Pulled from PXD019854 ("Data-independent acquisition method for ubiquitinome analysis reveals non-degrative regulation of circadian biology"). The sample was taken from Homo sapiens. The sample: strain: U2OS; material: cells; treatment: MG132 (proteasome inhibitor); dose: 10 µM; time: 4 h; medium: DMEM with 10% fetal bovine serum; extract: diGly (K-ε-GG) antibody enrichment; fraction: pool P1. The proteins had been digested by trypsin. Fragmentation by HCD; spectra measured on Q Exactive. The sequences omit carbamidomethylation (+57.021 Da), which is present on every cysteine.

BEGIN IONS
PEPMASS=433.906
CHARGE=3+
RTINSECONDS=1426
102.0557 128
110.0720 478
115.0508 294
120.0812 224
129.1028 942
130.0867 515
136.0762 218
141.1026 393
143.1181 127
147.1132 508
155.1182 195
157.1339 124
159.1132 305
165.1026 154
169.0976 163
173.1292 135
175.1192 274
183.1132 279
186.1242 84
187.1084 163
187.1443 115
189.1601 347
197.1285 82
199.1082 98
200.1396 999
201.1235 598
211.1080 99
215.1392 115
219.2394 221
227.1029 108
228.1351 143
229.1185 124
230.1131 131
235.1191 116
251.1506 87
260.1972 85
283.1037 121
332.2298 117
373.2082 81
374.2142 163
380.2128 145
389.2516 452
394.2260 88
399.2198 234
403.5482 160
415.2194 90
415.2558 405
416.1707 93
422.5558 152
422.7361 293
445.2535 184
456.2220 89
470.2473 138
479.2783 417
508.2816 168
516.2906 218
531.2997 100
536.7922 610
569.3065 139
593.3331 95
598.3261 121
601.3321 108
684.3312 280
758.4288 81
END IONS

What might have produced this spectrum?
NLDISRPDK(gg)K, 99%

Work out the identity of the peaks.
y1-18 129.10
y1-17 130.09
y1 147.11
a2 200.14
b2-17 211.11
b2 228.14
y2 389.25
y6^2 422.74
internal-SRPD 456.22
y7^2 479.28
y8^2 536.79
y9^2 593.33
y4 601.33

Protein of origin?
Dolichyl-diphosphooligosaccharide--protein glycosyltransferase subunit STT3A (STT3A, P46977), residues 432 to 441.

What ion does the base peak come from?
mz=200.1396; ion=a2; description=the first 2 residues (NL), charge 1+, minus CO

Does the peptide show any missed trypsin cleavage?
Zero.